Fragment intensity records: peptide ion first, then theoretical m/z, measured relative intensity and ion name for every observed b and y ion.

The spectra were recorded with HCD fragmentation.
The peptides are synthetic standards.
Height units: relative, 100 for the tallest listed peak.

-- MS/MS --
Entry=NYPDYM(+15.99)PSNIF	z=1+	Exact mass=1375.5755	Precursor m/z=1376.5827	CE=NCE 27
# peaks
278.114 | 4 [b2]
375.166 | 5 [b3]
480.245 | 2 [y4]
490.193 | 3 [b4]
577.298 | 100 [y5]
653.257 | 13 [b5]
724.333 | 27 [y6]
800.292 | 53 [b6]
887.397 | 5 [y7]
897.345 | 3 [b7]
984.377 | 7 [b8]
1098.420 | 6 [b9]
1099.476 | 99 [y9]
1211.504 | 23 [b10]
1262.540 | 10 [y10]

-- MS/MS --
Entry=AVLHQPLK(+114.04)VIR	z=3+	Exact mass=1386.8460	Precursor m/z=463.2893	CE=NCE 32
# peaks
171.113 | 28 [b2]
175.119 | 29 [y1]
288.203 | 19 [y2]
315.208 | 5 [y4²⁺]
387.271 | 56 [y3]
420.277 | 11 [y6²⁺]
421.256 | 9 [b4]
501.298 | 3 [b8²⁺]
549.314 | 44 [b5]
552.835 | 23 [y8²⁺]
609.378 | 17 [y9²⁺]
629.409 | 55 [y4]
646.367 | 6 [b6]
742.493 | 9 [y5]
759.451 | 9 [b7]
839.546 | 100 [y6]
967.605 | 45 [y7]

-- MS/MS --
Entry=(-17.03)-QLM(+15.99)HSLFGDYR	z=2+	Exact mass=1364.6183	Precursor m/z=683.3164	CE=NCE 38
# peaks
175.119 | 12 [y1]
225.123 | 1 [b2]
338.182 | 100 [y2]
372.159 | 6 [b3]
453.209 | 1 [y3]
497.741 | 3 [y8²⁺]
509.218 | 4 [b4]
510.231 | 7 [y4]
596.250 | 5 [b5]
657.299 | 16 [y5]
709.334 | 2 [b6]
770.383 | 13 [y6]
857.415 | 27 [y7]
994.474 | 6 [y8]

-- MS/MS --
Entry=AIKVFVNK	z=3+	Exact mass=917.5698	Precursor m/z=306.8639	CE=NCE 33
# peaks
147.113 | 58 [y1]
185.128 | 6 [b2]
261.156 | 100 [y2]
313.223 | 3 [b3]
360.224 | 39 [y3]
367.732 | 5 [y6²⁺]
412.292 | 18 [b4]
507.293 | 33 [y4]
606.361 | 27 [y5]
734.456 | 10 [y6]

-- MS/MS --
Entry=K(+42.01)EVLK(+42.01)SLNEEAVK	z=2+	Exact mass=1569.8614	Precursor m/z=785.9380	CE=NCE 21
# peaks
147.113 | 14 [y1]
246.181 | 8 [y2]
300.155 | 46 [b2]
317.218 | 10 [y3]
399.224 | 59 [b3]
446.261 | 7 [y4]
512.308 | 31 [b4]
575.304 | 7 [y5]
586.830 | 2 [y10²⁺]
627.832 | 3 [b10²⁺]
636.364 | 12 [y11²⁺]
663.351 | 5 [b11²⁺]
682.413 | 54 [b5]
689.346 | 20 [y6]
712.885 | 1 [b12²⁺]
769.445 | 9 [b6]
802.430 | 18 [y7]
882.529 | 7 [b7]
889.463 | 100 [y8]
996.572 | 4 [b8]
1059.568 | 65 [y9]
1125.615 | 5 [b9]
1172.652 | 56 [y10]
1254.658 | 6 [b10]
1271.721 | 46 [y11]
1325.695 | 5 [b11]
1400.763 | 4 [y12]
1424.763 | 12 [b12]

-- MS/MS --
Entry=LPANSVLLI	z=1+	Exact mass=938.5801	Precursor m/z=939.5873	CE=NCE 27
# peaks
211.144 | 5 [b2]
245.186 | 2 [y2]
282.181 | 5 [b3]
358.270 | 2 [y3]
396.224 | 20 [b4]
483.256 | 19 [b5]
582.325 | 96 [b6]
658.413 | 1 [y6]
695.409 | 100 [b7]
808.493 | 46 [b8]
826.503 | 11 [y8]

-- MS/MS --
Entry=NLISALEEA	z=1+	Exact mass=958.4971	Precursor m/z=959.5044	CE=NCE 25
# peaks
219.098 | 5 [y2]
228.134 | 42 [b2]
341.218 | 84 [b3]
348.140 | 14 [y3]
428.250 | 27 [b4]
461.224 | 14 [y4]
499.287 | 90 [b5]
532.261 | 15 [y5]
612.372 | 100 [b6]
619.293 | 44 [y6]
732.377 | 19 [y7]
741.414 | 78 [b7]
845.461 | 1 [y8]
870.457 | 53 [b8]

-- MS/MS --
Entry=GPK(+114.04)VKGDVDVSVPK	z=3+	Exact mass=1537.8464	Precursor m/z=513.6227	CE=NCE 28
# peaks
147.113 | 9 [y1]
155.081 | 8 [b2]
244.166 | 100 [y2]
312.695 | 5 [b5²⁺]
343.234 | 4 [y3]
397.219 | 26 [b3]
398.719 | 17 [b7²⁺]
430.266 | 19 [y4]
448.253 | 17 [b8²⁺]
496.288 | 20 [b4]
505.767 | 26 [b9²⁺]
522.290 | 13 [y10²⁺]
529.334 | 24 [y5]
555.301 | 19 [b10²⁺]
571.824 | 25 [y11²⁺]
598.817 | 29 [b11²⁺]
644.361 | 41 [y6]
648.351 | 26 [b12²⁺]
692.893 | 33 [y12²⁺]
741.420 | 7 [y13²⁺]
743.430 | 13 [y7]
796.431 | 9 [b7]
858.457 | 5 [y8]
895.500 | 7 [b8]
915.478 | 16 [y9]
1010.527 | 6 [b9]
1196.627 | 5 [b11]

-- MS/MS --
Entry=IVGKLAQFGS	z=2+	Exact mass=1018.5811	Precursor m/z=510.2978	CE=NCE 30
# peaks
106.050 | 10 [y1]
163.071 | 16 [y2]
213.160 | 41 [b2]
270.181 | 2 [b3]
310.140 | 11 [y3]
355.732 | 3 [b7²⁺]
398.276 | 4 [b4]
429.266 | 2 [b8²⁺]
438.198 | 5 [y4]
453.756 | 2 [y9²⁺]
509.235 | 2 [y5]
511.360 | 4 [b5]
582.397 | 4 [b6]
710.456 | 19 [b7]
750.414 | 2 [y7]
807.436 | 100 [y8]
857.524 | 7 [b8]
906.504 | 25 [y9]
914.546 | 2 [b9]